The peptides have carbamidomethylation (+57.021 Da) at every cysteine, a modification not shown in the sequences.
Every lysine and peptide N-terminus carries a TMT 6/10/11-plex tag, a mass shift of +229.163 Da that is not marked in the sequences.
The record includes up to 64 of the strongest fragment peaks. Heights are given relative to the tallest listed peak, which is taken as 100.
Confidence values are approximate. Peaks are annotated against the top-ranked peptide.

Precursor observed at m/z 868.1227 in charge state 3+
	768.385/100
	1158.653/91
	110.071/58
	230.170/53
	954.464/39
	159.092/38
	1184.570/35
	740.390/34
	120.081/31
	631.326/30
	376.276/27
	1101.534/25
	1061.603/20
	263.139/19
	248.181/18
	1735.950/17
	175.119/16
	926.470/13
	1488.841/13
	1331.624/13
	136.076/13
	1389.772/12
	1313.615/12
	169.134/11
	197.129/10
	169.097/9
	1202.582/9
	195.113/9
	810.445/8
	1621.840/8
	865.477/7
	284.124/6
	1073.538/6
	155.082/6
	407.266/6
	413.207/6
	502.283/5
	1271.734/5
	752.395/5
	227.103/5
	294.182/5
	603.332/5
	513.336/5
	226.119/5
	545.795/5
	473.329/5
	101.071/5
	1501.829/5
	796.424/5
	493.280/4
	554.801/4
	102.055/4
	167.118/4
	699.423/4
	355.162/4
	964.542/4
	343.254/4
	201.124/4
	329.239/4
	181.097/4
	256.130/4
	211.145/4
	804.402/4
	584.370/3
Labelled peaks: 175.119 (y1) | 752.395 (y6) | 865.477 (y7) | 964.542 (y8) | 1061.603 (y9) | 1158.653 (y10) | 1271.734 (y11) | 1501.829 (y13) | 502.283 (b3) | 631.326 (b4) | 768.385 (b5) | 954.464 (b6) | 1101.534 (b7) | 1202.582 (b8) | 1331.624 (b9) | 1184.570 (b8-H2O) | 1313.615 (b9-H2O) | 603.332 (a4) | 740.390 (a5) | 926.470 (a6) | 1073.538 (a7) | 167.118 (internal PP-CO) | 169.134 (internal PV-CO) | 195.113 (internal PP) | 197.129 (internal PV) | 201.124 (internal LS) | 211.145 (internal LP) | 294.182 (internal PPV) | 407.266 (internal LPPV) | 101.071 (Q immonium) | 102.055 (E immonium) | 110.071 (H immonium) | 120.081 (F immonium) | 159.092 (W immonium) | 230.170 (intact tag)
Assignment: SGQEHWFTELPPVLTFELSR (confidence 0.99)
Modified residues: only the fixed ones | Formula: C118[13C]4H181N28[15N]O34 | Monoisotopic mass: 2601.3430 Da | Precursor mass error: +1.2 ppm | Bond coverage: 13 of 19 | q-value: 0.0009 | From protein: Ubiquitin carboxyl-terminal hydrolase 25 (USP25, Q9UHP3) | Protein positions: 357-376 | Measured neutral mass: 2601.346 Da | Stretches of unproven order: S1-Q3, T15-S19

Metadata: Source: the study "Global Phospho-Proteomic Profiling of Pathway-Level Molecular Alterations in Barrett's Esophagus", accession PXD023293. Species sampled: Homo sapiens. The sample: material: esophageal biopsy; multiplexed: Barrett's esophagus, paired adjacent normal and non-Barrett's control biopsies. enzyme=trypsin. The experiment used Q Exactive HF-X as its mass spectrometer. Note that fragments of known charge are reported as if singly charged.